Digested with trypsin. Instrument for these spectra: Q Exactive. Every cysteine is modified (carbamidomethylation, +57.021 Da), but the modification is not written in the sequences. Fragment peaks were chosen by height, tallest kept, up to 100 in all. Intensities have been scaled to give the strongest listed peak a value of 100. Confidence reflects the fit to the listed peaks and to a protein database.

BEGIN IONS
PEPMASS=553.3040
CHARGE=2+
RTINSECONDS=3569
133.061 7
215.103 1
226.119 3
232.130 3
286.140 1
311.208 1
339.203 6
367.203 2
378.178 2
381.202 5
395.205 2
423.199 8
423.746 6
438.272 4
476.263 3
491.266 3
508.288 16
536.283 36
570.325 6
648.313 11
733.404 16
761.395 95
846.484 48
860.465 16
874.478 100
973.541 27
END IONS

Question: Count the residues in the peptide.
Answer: 10 residues in total.

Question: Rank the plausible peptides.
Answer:
#1 IGDLHPQIVN (prob. 95%)

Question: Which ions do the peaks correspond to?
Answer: 133.061 y1+; 232.130 y2+; 570.325 y5+; 286.140 b3+; 536.283 b5+; 761.395 b7+; 381.202 b7++; 874.478 b8+; 973.541 b9+; 215.103 y2-NH3+; 508.288 a5+; 733.404 a7+; 846.484 a8+; 226.119 PQ internal; 339.203 PQI internal; 423.199 GDLH internal; 438.272 PQIV internal; 476.263 LHPQ internal

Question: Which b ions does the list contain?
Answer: b3, b5, b7, b8 and b9.

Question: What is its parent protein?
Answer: Collagen alpha-3(VI) chain (COL6A3, P12111), residues 1002 to 1011.

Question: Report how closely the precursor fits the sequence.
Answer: Since the calculated m/z is 553.3037, the error works out to +0.6 ppm.